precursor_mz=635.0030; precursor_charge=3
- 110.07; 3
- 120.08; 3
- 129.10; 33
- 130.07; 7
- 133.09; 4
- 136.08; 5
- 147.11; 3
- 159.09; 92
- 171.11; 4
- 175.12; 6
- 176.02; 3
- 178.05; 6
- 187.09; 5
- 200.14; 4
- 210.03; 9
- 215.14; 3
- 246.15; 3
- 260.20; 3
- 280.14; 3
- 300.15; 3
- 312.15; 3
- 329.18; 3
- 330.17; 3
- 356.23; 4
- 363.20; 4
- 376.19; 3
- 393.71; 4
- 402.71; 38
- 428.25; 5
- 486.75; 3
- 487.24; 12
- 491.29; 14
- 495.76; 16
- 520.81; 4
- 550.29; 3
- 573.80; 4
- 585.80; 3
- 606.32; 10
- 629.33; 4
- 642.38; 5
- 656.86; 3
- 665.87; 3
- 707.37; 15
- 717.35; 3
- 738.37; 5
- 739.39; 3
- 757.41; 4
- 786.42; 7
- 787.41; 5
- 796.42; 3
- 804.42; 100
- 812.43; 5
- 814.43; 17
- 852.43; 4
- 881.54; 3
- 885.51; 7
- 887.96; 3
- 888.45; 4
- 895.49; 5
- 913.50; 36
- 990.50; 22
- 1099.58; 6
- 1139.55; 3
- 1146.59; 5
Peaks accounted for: 159.09 immonium W | 175.12 y1 | 200.14 b2 | 215.14 int TL | 246.15 y4^2 | 300.15 int AEV | 312.15 b3-17 | 329.18 b3 | 330.17 int EVT | 363.20 y3 | 393.71 y7-18^2 | 402.71 y7^2 | 428.25 b4 | 486.75 y8-18^2 | 487.24 y8-17^2 | 491.29 y4 | 495.76 y8^2 | 550.29 b10^2 | 573.80 y10^2 | 606.32 y5 | 629.33 p-17^3 | 642.38 b6 | 707.37 y6 | 738.37 y13^2 | 739.39 b7-18 | 757.41 b7 | 786.42 y7-18 | 796.42 b8-18 | 804.42 y7 | 814.43 b8 | 852.43 y15^2 | 885.51 a9 | 887.96 y16^2 | 895.49 b9-18 | 913.50 b9 | 990.50 y8 | 1099.58 b10 | 1146.59 y10
Top hit: KAEVTLDGVWPTDKTSR (confidence 99%)
Elemental formula: C83H135N23O28 | Calculated monoisotopic mass: 1901.9847 Da | Error: +1.3 ppm | Explained intensity: 78% | Order not fixed by the main ion series: T5-L6, T15-S16

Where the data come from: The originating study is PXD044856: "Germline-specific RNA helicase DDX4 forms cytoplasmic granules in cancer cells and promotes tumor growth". Organism: Homo sapiens. The sample: treatment: anti-DDX4 immunoprecipitation; extract: immunoprecipitate. Cleaved with trypsin. MS/MS on LTQ Orbitrap Elite, fragmentation by HCD.